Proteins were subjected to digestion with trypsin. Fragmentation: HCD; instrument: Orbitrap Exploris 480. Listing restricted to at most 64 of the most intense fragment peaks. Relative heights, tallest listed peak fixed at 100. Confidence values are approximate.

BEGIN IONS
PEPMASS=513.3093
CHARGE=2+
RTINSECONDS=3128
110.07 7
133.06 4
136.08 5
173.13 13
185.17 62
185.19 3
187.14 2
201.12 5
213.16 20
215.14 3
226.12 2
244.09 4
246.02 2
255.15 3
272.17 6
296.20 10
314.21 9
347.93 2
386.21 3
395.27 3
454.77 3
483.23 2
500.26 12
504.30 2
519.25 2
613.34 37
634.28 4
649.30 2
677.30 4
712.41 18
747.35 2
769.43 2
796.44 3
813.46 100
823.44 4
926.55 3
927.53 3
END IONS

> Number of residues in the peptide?
9 residues.

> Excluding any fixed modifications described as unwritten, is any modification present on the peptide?
Modifications to report: none.

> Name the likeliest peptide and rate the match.
VITVLNNPR
Certainty: 0.99

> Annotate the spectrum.
173.13: internal TV-CO, 185.17: a2, 187.14: internal IT-CO, 201.12: internal TV, 213.16: b2, 215.14: internal IT, 255.15: y2-NH3, 272.17: y2, 296.20: b3-H2O, 314.21: b3, 386.21: y3, 395.27: b4-H2O, 454.77: y8-H2O++, 483.23: y4-NH3, 500.26: y4, 504.30: parent-H2O++, 613.34: y5, 712.41: y6, 796.44: y7-NH3, 813.46: y7, 926.55: y8

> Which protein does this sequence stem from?
Small ribosomal subunit protein uS13 (RvY_07609-1, A0A1D1V5E8, Ramazzottius varieornatus), residues 68 to 76 (other genes whose proteins hold it: 1).

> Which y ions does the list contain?
y2, y3, y4, y5, y6, y7 and y8.

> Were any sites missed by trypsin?
No, none.